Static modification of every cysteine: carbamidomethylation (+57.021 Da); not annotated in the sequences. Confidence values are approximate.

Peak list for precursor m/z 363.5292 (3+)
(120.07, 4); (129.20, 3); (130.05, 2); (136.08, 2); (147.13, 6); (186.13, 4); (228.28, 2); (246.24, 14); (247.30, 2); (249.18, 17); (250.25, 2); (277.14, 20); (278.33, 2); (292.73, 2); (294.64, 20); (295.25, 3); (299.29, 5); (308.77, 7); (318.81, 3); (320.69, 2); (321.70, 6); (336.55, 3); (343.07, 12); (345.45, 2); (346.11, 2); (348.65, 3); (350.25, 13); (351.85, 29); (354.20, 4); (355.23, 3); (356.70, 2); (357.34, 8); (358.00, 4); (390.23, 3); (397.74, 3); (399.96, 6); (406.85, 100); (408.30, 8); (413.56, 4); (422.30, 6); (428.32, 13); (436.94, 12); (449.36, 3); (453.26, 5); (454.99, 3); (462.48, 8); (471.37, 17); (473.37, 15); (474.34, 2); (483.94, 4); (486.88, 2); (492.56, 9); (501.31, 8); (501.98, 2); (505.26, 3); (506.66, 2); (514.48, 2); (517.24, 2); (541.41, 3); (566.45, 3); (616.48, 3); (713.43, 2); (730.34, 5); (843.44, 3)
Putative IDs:
1. SEHVYNLVK, probability 98%
Modified residues: none
Chemical formula: C49H77N13O15
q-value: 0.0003
Residues whose order the peaks leave open: none
Annotated peaks:
- imm Y, 136.08
- y1, 147.13
- y2, 246.24
- b5^2+, 308.77
- y5^2+, 318.81
- b3, 354.20
- b7^2+, 422.30
- y7^2+, 436.94
- b4, 453.26
- y4, 473.37
- y4 isotope, 474.34
- y8-18^2+, 492.56
- y8^2+, 501.31
- b6, 730.34
- b7, 843.44

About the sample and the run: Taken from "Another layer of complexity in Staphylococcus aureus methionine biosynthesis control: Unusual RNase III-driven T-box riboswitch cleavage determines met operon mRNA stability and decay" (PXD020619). Source organism: Staphylococcus aureus subsp. aureus str. Newman. Sample details: strain: Newman; material: cells; medium: chemically defined medium without methionine; treatment: methionine addition after methionine deprivation; dose: 10 mM methionine; time: 240 min after methionine addition; method: Orbitrap Elite, label-free. Proteolysis was carried out with trypsin. Fragmentation by CID. Fragment masses are of low resolution, good to about 0.5 m/z.